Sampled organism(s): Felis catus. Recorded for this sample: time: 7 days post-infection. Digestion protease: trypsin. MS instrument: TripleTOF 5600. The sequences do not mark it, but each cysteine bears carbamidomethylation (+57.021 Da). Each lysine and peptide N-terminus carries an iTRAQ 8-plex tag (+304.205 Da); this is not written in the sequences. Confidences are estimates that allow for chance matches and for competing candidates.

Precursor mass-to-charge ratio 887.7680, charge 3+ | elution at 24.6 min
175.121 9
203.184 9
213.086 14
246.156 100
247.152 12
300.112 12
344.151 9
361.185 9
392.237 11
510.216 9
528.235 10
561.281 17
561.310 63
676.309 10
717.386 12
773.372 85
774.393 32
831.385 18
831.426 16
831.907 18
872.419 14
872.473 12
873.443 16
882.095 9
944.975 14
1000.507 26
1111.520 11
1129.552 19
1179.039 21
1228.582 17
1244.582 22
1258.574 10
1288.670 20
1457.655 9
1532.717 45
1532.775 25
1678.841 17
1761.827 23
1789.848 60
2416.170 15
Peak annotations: 175.121 (y1) | 246.156 (y2) | 361.185 (y3) | 561.310 (y5) | 773.372 (y7) | 1000.507 (y9) | 1129.552 (y10) | 1244.582 (y11) | 1288.670 (b10) | 1532.775 (b12) | 831.385 (b13^2) | 1789.848 (b14) | 944.975 (b15^2) | 2416.170 (b20) | 344.151 (y3-17) | 1111.520 (y10-18) | 717.386 (b4-17) | 882.095 (prec-17^3) | 213.086 (int(PD)) | 528.235 (int(PDSID))
Peptide candidates:
- SGERPVTAGEEDEQVPDSIDAR	90%
PTMs: only the fixed ones | Error: -0.4 ppm | Share of listed intensity explained: 62% | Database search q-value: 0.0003 | From protein: Cytosolic iron-sulfur assembly component 2B (CIAO2B, A0ABI7W7U1) | Residues: 23-44